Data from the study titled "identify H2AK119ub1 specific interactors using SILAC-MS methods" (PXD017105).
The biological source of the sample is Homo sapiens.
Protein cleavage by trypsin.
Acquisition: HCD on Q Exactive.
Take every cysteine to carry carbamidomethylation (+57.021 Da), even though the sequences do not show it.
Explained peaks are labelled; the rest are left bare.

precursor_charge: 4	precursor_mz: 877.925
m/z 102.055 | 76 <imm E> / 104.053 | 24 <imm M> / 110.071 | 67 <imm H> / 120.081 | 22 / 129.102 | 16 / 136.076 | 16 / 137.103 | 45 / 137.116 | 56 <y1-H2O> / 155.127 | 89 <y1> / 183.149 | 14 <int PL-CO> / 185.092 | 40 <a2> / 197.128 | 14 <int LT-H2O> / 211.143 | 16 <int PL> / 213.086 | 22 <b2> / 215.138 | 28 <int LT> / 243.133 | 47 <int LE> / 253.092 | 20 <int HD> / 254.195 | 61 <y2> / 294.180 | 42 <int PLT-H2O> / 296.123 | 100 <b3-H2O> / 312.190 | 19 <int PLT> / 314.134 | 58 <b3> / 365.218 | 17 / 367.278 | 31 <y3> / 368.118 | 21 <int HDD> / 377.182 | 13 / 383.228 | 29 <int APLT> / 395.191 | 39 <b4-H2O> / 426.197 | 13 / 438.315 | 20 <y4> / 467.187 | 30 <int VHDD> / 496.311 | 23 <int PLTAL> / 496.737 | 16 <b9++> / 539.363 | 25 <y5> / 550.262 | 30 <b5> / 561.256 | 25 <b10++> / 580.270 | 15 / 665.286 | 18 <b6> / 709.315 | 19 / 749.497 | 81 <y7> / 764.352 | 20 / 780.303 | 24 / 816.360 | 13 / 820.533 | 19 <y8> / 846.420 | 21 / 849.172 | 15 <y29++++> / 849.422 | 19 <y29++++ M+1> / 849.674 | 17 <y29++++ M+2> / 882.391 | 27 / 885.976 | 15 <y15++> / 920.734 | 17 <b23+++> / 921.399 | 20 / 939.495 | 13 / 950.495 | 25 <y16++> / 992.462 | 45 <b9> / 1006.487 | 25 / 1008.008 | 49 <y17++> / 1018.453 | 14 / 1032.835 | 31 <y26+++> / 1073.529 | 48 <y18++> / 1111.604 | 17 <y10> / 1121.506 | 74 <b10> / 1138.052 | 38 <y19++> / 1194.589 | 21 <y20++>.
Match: DPTVHDDVLELEMDELNR(+10)HECMAPLTALVK(+8) - 99%
Theoretical neutral mass: 3507.6803 Da
Explained intensity: 82%
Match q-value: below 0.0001
Source protein: DNA-dependent protein kinase catalytic subunit (PRKDC, P78527)
Position in protein: 2073-2102
Taxon: Homo sapiens